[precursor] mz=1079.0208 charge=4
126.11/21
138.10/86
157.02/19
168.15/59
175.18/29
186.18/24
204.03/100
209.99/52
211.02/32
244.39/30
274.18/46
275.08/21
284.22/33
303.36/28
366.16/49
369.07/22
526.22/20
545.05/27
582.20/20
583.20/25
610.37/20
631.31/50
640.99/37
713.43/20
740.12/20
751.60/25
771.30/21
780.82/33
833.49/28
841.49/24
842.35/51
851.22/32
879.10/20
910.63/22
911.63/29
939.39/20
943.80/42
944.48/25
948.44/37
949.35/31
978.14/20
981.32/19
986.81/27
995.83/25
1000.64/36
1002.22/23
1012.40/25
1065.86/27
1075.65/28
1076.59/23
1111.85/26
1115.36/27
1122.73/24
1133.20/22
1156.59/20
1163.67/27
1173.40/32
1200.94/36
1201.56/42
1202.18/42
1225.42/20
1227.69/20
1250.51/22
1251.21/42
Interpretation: MSDEIVHNLDGC[Carbamidomethyl]EISLVGDDLDPERESLLLDTTSLQQR 90%
Modified residues: carbamidomethylation on C12 | Elemental formula: C179H294N50O69S2 | Theoretical neutral mass: 4312.0475 Da | Mass error: +1.5 ppm | Backbone bonds with an ion: 10 of 37 | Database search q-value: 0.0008 | Protein match: Calsyntenin-3 (CLSTN3, Q9BQT9) | Protein positions: 697-734 | Neutral mass: 4312.054 Da | Order not shown by the fragments: M1-S15, G18-D19, D20-D22, P23-L30, S34-Q36
Peaks accounted for: 175.18 [y(1)]; 303.36 [y(2)]; 631.31 [y(5)]; 833.49 [y(7)]; 948.44 [y(8)]; 943.80 [y(16)^2]; 1115.36 [y(19)^2]; 1201.56 [y(21)^2]; 1250.51 [y(22)^2]; 851.22 [b(15)^2]; 1122.73 [b(30)^3]; 157.02 [y(1)-18]; 526.22 [y(4)-18]; 1156.59 [y(10)-18]; 1163.67 [y(20)-18^2]

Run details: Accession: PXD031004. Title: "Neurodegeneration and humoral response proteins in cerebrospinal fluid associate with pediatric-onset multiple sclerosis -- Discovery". organism=Homo sapiens. Sample details: material: cerebrospinal fluid; time: first demyelinating attack. Protease for the digest: trypsin. Instrument used: Orbitrap Fusion. Fragment masses are of low resolution, good to about 0.5 m/z.